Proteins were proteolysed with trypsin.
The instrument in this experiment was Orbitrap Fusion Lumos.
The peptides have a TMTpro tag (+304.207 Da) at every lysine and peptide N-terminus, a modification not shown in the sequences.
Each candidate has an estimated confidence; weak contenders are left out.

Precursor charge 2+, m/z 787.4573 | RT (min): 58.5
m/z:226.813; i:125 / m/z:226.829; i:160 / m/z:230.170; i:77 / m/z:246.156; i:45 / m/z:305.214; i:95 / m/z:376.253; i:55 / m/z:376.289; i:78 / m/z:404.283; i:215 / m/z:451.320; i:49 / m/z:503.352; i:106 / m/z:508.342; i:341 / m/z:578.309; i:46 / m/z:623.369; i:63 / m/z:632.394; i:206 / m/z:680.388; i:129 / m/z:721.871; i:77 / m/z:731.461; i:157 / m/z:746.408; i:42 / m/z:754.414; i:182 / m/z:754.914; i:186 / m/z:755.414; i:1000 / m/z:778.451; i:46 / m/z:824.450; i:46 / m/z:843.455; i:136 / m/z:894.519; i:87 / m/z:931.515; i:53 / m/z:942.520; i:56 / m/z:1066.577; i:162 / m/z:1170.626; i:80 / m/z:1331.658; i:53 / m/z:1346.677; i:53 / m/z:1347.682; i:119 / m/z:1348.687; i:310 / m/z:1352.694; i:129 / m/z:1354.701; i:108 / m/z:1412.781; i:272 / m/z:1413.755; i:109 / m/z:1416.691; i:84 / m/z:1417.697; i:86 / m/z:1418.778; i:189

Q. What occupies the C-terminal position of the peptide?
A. K, that is, lysine.

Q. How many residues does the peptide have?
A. A total of 9 residues.

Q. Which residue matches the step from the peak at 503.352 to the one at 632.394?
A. The match is glutamate (E): gap 129.042, residue mass 129.043.

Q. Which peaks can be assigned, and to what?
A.
451.320 y1 +K
508.342 y2 +G
623.369 y3 +N[Deamidated]
680.388 y4 +G
843.455 y5 +Y
942.520 y6 +V
1170.626 y8 +VE
404.283 b1 +V
503.352 b2 +V
632.394 b3 +E
731.461 b4 +V
894.519 b5 +Y
1066.577 b7 +GN[Deamidated]
376.289 a1
778.451 precursor-H2O++
305.214 intact tag

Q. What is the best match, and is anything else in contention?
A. VVEVYGN[Deamidated]GK
Estimated confidence: very high, 99%